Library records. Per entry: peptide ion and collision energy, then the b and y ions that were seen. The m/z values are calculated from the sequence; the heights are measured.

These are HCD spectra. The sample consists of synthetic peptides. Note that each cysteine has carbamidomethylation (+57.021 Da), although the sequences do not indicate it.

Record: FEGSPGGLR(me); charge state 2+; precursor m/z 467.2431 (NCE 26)
189.135   2% <y_1>
257.161   10% <y_5++>
277.118   39% <b_2>
300.677   1% <y_6++>
334.140   8% <b_3>
359.240   1% <y_3>
416.262   4% <y_4>
421.172   7% <b_4>
513.314   63% <y_5>
600.346   8% <y_6>
657.368   100% <y_7>
786.410   14% <y_8>

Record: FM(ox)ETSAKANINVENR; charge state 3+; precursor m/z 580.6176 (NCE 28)
175.119   3% <y_1>
289.162   9% <y_2>
295.111   23% <b_2>
418.204   12% <y_3>
424.154   7% <b_3>
441.705   1% <b_8++>
498.726   4% <b_9++>
517.273   13% <y_4>
525.201   2% <b_4>
529.291   7% <y_9++>
555.268   1% <b_10++>
564.810   8% <y_10++>
608.326   18% <y_11++>
631.316   30% <y_5>
658.849   35% <y_12++>
683.271   2% <b_6>
723.371   100% <y_13++>
744.400   9% <y_6>
796.888   16% <y_14++>
858.443   11% <y_7>
882.403   1% <b_8>
929.480   16% <y_8>
996.445   3% <b_9>
1057.575   3% <y_9>

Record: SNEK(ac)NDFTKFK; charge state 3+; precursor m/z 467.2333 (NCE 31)
147.113   44% <y_1>
202.082   57% <b_2>
262.166   2% <y_4++>
294.181   100% <y_2>
331.125   11% <b_3>
335.700   19% <y_5++>
365.654   2% <b_6++>
393.213   7% <y_6++>
422.276   33% <y_3>
450.235   28% <y_7++>
501.230   3% <b_4>
523.324   75% <y_4>
535.287   47% <y_8++>
599.809   22% <y_9++>
656.830   8% <y_10++>
670.392   55% <y_5>
730.300   3% <b_6>
785.419   39% <y_6>
899.462   66% <y_7>
1069.568   8% <y_8>

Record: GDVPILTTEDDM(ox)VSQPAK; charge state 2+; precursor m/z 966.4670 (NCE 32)
147.113   15% <y_1>
218.150   9% <y_2>
272.124   20% <b_3>
315.203   100% <y_3>
369.177   36% <b_4>
443.261   9% <y_4>
482.261   22% <b_5>
530.293   31% <y_5>
595.345   9% <b_6>
629.362   11% <y_6>
696.393   3% <b_7>
776.397   14% <y_7>
830.909   30% <y_15++>
891.424   10% <y_8>
1006.451   19% <y_9>
1135.494   24% <y_10>
1236.541   51% <y_11>
1337.589   82% <y_12>
1450.673   42% <y_13>
1563.757   11% <y_14>
1660.810   8% <y_15>

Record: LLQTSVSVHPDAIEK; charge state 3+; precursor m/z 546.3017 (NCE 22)
227.175   29% <b_2>
355.234   7% <b_3>
498.261   7% <y_9++>
547.796   7% <y_10++>
591.312   15% <y_11++>
641.836   56% <y_12++>
672.356   7% <y_6>
705.865   100% <y_13++>
762.407   14% <y_14++>
809.415   3% <y_7>
995.516   4% <y_9>